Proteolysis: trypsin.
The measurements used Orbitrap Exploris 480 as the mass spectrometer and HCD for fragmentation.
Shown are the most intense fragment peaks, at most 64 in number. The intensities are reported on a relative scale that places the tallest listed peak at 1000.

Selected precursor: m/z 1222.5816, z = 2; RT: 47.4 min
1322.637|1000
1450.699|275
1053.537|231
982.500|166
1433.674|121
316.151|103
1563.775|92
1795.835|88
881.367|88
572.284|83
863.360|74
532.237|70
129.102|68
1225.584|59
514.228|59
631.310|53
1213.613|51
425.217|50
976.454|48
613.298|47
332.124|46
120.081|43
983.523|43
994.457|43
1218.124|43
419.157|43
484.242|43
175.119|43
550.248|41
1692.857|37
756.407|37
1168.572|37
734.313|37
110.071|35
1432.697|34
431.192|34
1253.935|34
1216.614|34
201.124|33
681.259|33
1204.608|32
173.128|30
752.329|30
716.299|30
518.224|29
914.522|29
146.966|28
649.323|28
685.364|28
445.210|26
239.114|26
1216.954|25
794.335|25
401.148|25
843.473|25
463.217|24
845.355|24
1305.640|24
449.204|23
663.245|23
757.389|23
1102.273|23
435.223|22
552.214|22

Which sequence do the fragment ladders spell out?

Precursor m/z = 1222.5816, charge = 2+, neutral mass = 2443.149 Da.

From the C-terminus, the y series, with water plus one proton (19.018) as its origin:
y1 175.119: +156.101 = R
y3 425.217: +250.098 = a gap (could be S + Y, in either order)
y4 572.284: +147.067 = F
y5 685.364: +113.080 = L/I
y6 756.407: +71.043 = A
y8 982.500: +226.093 = a gap (could be E + P, in either order)
y9 1053.537: +71.037 = A
y10 1168.572: +115.035 = D
y11 1225.584: +57.012 = G
y12 1322.637: +97.053 = P
y13 1450.699: +128.062 = Q
y14 1563.775: +113.076 = L/I
y16 1795.835: +232.060 = a gap (could be C + E, in either order)
MH+ minus the last y ion: 648.32 = a gap (residues unknown)

Beginning at a proton (1.007), read the b ions from the N-terminus:
b2 201.124: +200.117 = a gap (could be L/I + S, or T + V, in either order)
b3 316.151: +115.027 = D
b4 463.217: +147.066 = F
b5 550.248: +87.031 = S
b6 649.323: +99.075 = V
b7 752.329: +103.006 = C
b8 881.367: +129.038 = E
b9 994.457: +113.090 = L/I

What the steps support is [200.117 Da]DFSVCELQPGDA[226.093 Da]ALF[250.098 Da]R; they leave the rest open. Leu and Ile weigh the same, so both are written L.

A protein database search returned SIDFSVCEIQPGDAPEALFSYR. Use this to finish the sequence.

- SI: calculated 200.116, observed 200.117
- PE: calculated 226.095, observed 226.093
- SY: calculated 250.095, observed 250.098
Total: 2443.137 Da calculated, 2443.149 Da from the precursor.

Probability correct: 0.99
Labelled peaks:
1322.64,y12
1450.70,y13
1053.54,y9
982.50,y8
1433.67,y13-NH3
316.15,b3
1563.78,y14
1795.84,y16
881.37,b8
572.28,y4
863.36,b8-H2O
532.24,b5-H2O
1225.58,y11
631.31,b6-H2O
425.22,y3
976.45,b9-H2O
613.30,y11^2
120.08,Imm-F
994.46,b9
419.16,internal SVCE
175.12,y1
550.25,b5
756.41,y6
1168.57,y10
734.31,b7-H2O
1432.70,y13-H2O
201.12,b2
173.13,a2
752.33,b7
649.32,b6
685.36,y5
445.21,b4-H2O
463.22,b4
449.20,internal DFSV
435.22,a4